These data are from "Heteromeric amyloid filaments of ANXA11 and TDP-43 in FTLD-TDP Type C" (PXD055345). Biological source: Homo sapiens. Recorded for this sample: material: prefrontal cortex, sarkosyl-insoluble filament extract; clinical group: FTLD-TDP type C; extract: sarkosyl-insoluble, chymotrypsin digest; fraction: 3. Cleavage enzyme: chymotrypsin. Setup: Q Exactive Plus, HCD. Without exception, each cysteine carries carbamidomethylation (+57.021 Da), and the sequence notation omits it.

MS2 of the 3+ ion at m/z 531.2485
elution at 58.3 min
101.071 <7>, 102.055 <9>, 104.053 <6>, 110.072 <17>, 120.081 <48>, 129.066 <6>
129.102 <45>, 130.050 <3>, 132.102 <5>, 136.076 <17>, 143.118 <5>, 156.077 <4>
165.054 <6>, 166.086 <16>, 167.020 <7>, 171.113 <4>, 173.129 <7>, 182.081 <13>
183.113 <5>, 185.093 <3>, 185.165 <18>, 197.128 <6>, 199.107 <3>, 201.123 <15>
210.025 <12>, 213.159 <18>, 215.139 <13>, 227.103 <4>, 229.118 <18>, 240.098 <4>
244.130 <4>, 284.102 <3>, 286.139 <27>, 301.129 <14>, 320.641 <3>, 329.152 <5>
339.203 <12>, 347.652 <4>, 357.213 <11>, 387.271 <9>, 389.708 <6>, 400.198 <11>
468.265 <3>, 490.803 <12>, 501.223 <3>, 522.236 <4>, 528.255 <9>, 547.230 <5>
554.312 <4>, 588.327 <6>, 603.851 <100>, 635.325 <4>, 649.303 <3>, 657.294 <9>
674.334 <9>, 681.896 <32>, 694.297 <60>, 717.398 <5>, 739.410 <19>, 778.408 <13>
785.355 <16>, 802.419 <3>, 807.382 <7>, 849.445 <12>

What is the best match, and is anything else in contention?
YHVQEQLPRDCF
Reliability: 0.99

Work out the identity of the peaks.
m/z 101.071: Q immonium
m/z 102.055: E immonium
m/z 110.072: H immonium
m/z 120.081: F immonium
m/z 136.076: Y immonium
m/z 166.086: y1+
m/z 301.129: b2+
m/z 320.641: b5-NH3++
m/z 329.152: b5++
m/z 339.203: internal QLP
m/z 347.652: y5++
m/z 400.198: b3+
m/z 528.255: b4+
m/z 657.294: b5+
m/z 694.297: y5+
m/z 785.355: b6+
m/z 807.382: y6+